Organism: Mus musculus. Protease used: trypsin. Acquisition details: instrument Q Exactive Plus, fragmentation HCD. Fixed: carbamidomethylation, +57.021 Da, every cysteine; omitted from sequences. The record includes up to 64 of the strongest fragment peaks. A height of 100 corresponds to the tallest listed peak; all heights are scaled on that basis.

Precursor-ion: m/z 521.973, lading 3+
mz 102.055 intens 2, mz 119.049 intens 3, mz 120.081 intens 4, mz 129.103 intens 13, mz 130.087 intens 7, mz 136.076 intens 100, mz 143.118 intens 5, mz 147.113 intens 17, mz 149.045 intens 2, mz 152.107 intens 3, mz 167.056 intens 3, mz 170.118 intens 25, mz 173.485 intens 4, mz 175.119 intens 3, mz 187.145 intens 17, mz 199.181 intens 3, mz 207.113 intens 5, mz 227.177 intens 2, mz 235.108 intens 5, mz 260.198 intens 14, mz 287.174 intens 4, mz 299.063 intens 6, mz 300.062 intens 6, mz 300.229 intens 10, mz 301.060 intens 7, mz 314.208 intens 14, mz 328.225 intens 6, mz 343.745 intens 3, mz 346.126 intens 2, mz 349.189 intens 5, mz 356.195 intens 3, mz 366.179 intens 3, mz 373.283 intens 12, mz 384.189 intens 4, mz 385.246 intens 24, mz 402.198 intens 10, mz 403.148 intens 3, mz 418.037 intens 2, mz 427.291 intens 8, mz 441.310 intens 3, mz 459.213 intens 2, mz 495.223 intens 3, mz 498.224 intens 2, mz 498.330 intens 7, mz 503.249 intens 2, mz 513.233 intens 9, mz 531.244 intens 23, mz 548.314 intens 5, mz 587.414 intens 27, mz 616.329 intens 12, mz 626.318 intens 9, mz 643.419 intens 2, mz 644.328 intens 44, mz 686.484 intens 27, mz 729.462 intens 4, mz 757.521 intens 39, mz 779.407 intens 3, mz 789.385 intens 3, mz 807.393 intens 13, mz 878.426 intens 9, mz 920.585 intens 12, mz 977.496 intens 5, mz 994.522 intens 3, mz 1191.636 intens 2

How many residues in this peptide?
13 residues in total.

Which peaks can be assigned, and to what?
| m/z | ion |
|---|---|
| 102.055 | immonium E |
| 129.103 | y1-H2O |
| 130.087 | y1-NH3 |
| 136.076 | immonium Y |
| 147.113 | y1 |
| 187.145 | y3++ |
| 199.181 | internal IL-CO |
| 207.113 | internal YA-CO |
| 227.177 | internal IL |
| 235.108 | internal YA |
| 260.198 | y2 |
| 287.174 | b3 |
| 300.229 | internal K[hydroxyisobutyryl]I-CO |
| 314.208 | internal VK[hydroxyisobutyryl] |
| 328.225 | internal K[hydroxyisobutyryl]I |
| 343.745 | y5++ |
| 346.126 | internal TDE |
| 373.283 | y3 |
| 384.189 | b4-H2O |
| 385.246 | internal AVK[hydroxyisobutyryl] |
| 402.198 | b4 |
| 403.148 | internal GTDE |
| 427.291 | internal VK[hydroxyisobutyryl]I |
| 441.310 | internal K[hydroxyisobutyryl]IL |
| 459.213 | internal TDEL |
| 498.330 | internal AVK[hydroxyisobutyryl]I |
| 503.249 | a5 |
| 513.233 | b5-H2O |
| 531.244 | b5 |
| 548.314 | internal YAVK[hydroxyisobutyryl] |
| 587.414 | y4 |
| 616.329 | a6 |
| 626.318 | b6-H2O |
| 644.328 | b6 |
| 686.484 | y5 |
| 757.521 | y6 |
| 789.385 | b7-H2O |
| 807.393 | b7 |
| 878.426 | b8 |
| 920.585 | y7 |
| 977.496 | b9 |
| 1191.636 | b10 |

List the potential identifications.
KGTDELYAVK[hydroxyisobutyryl]ILK 90%

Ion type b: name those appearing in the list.
b3, b4, b5, b6, b7, b8, b9 and b10.

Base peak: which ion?
It is immonium Y at m/z 136.076: the immonium ion of tyrosine.